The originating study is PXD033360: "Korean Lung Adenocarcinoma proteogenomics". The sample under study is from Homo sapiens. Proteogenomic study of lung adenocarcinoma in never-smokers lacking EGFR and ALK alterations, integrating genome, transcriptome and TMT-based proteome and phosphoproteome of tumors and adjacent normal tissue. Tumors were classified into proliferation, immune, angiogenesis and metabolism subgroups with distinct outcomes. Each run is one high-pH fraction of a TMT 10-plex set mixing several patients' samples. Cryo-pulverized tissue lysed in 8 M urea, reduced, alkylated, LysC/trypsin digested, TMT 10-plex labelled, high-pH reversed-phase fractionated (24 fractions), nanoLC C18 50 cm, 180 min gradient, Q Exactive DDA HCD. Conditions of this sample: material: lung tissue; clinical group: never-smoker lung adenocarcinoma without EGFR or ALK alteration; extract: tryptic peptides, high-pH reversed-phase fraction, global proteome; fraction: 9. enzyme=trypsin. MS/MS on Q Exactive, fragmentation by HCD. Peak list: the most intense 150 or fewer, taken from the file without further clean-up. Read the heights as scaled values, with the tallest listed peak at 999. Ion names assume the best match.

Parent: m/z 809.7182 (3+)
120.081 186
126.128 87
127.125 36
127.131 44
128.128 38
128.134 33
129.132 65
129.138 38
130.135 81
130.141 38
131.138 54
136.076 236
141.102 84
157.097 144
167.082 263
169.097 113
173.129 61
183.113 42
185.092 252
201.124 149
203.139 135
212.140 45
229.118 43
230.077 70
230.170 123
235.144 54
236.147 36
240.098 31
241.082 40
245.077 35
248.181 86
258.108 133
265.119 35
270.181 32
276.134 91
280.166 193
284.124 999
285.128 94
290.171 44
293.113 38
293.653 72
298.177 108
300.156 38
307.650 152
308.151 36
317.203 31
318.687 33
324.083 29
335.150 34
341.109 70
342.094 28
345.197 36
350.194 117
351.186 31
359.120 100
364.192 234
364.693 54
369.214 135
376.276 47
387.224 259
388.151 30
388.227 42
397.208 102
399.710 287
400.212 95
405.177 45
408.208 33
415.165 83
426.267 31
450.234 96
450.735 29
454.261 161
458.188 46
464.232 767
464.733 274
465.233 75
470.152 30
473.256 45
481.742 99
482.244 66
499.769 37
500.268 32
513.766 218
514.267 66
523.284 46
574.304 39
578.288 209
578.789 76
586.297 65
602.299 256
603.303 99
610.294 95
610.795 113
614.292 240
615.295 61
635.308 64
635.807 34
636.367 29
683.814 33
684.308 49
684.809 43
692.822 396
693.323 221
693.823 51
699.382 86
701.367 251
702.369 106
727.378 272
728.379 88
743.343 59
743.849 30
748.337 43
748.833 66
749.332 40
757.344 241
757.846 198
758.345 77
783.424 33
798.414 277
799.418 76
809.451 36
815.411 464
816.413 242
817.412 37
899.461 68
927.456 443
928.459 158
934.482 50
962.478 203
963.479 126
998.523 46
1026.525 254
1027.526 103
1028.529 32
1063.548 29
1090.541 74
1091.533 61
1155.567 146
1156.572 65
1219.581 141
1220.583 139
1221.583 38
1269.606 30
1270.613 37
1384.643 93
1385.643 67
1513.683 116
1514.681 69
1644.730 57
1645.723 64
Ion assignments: 203.14 -> y2 | 290.17 -> y3 | 387.22 -> y4 | 783.42 -> y8 | 317.20 -> b1 | 454.26 -> b2 | 614.29 -> b3 | 307.65 -> b3++ | 727.38 -> b4 | 364.19 -> b4++ | 798.41 -> b5 | 399.71 -> b5++ | 927.46 -> b6 | 464.23 -> b6++ | 1026.53 -> b7 | 513.77 -> b7++ | 1155.57 -> b8 | 578.29 -> b8++ | 1269.61 -> b9 | 635.31 -> b9++ | 1384.64 -> b10 | 692.82 -> b10++ | 1513.68 -> b11 | 757.34 -> b11++ | 1644.73 -> b12 | 369.21 -> y4-H2O | 683.81 -> b10-H2O++ | 684.31 -> b10-NH3++ | 748.34 -> b11-H2O++ | 748.83 -> b11-NH3++ | 426.27 -> a2 | 586.30 -> a3 | 699.38 -> a4 | 899.46 -> a6 | 998.52 -> a7 | 141.10 -> internal-PA-CO | 157.10 -> internal-PS-CO | 167.08 -> internal-PS-H2O | 169.10 -> internal-PA | 173.13 -> internal-SL-CO | 183.11 -> internal-SL-H2O | 185.09 -> internal-PS | 201.12 -> internal-SL | 229.12 -> internal-EV | 230.08 -> internal-ND | 245.08 -> internal-DE | 280.17 -> internal-LPS-H2O | 284.12 -> internal-PAD | 298.18 -> internal-LPS | 300.16 -> internal-AEV | 341.11 -> internal-END-H2O | 359.12 -> internal-END | 397.21 -> internal-PADL | 415.17 -> internal-MPAD | 458.19 -> internal-VEND | 230.17 -> tag ion | 126.13 -> tag reporter | 127.13 -> tag reporter | 127.13 -> tag reporter | 128.13 -> tag reporter | 128.13 -> tag reporter | 129.13 -> tag reporter | 129.14 -> tag reporter | 130.14 -> tag reporter | 130.14 -> tag reporter | 131.14 -> tag reporter | 285.13 -> internal-PAD isotope | 308.15 -> b3++ isotope | 364.69 -> b4++ isotope | 388.23 -> y4 isotope | 400.21 -> b5++ isotope | 464.73 -> b6++ isotope | 465.23 -> b6++ 2nd isotope | 514.27 -> b7++ isotope | 578.79 -> b8++ isotope | 615.30 -> b3 isotope | 635.81 -> b9++ isotope | 684.81 -> b10-NH3++ isotope | 693.32 -> b10++ isotope | 693.82 -> b10++ 2nd isotope | 728.38 -> b4 isotope | 749.33 -> b11-NH3++ isotope | 757.85 -> b11++ isotope | 758.35 -> b11++ 2nd isotope | 799.42 -> b5 isotope | 928.46 -> b6 isotope | 1027.53 -> b7 isotope | 1028.53 -> b7 2nd isotope | 1156.57 -> b8 isotope | 1270.61 -> b9 isotope | 1385.64 -> b10 isotope | 1514.68 -> b11 isotope | 1645.72 -> b12 isotope
Best hit: [TMT6plex]-SHC[Carbamidomethyl]IAEVENDEMPADLPSLA [high]
Molecular formula: C99[13C]4H164N25[15N]O37S2; Monoisotopic mass: 2426.1297 Da; Bond coverage: 15 of 19; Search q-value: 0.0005; Protein match: Albumin (ALB, P02768); Position in protein: 311-330; Protein's organism: Homo sapiens; Measured neutral mass: 2426.133 Da; Specificity: one end was not made by the enzyme; Stretches of unproven order: P13-L16, L19-A20